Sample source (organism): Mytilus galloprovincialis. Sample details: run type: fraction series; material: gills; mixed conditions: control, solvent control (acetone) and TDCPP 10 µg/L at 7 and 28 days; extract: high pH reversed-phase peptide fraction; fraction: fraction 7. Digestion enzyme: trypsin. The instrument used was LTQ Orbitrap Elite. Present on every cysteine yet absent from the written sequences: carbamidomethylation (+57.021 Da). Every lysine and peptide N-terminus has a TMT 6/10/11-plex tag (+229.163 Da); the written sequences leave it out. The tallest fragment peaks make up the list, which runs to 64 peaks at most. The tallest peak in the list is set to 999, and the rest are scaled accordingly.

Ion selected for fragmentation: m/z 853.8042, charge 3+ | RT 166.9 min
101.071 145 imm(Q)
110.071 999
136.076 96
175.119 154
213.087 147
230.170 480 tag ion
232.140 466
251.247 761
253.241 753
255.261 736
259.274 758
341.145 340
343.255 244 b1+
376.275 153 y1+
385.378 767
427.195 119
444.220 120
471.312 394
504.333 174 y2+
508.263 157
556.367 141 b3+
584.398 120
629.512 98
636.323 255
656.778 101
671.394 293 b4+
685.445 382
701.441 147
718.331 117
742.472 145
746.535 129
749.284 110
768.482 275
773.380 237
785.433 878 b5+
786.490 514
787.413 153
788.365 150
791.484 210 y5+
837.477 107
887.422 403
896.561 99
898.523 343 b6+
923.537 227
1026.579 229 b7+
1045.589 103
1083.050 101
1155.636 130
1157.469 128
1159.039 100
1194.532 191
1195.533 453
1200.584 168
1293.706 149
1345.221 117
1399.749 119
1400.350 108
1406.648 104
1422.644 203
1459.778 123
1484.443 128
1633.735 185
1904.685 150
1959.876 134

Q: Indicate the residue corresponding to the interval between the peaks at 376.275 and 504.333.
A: The two peaks differ by 128.058; this matches glutamine (Q), residue mass 128.059.

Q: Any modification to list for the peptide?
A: Nope.

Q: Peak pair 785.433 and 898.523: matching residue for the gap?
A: Gap: 113.090 | Match: leucine or isoleucine (L/I) | Residue mass: 113.084

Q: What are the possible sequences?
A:
1. INVDNIQQLNQQMSSLQK (confident, 99%)

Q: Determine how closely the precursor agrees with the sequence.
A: Theoretical m/z 853.8037; mass error +0.6 ppm.

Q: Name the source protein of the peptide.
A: Golgin subfamily B member 1 (MGAL_10B045670, A0A8B6HSS0), residues 2142 to 2159.

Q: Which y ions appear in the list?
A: y1, y2 and y5.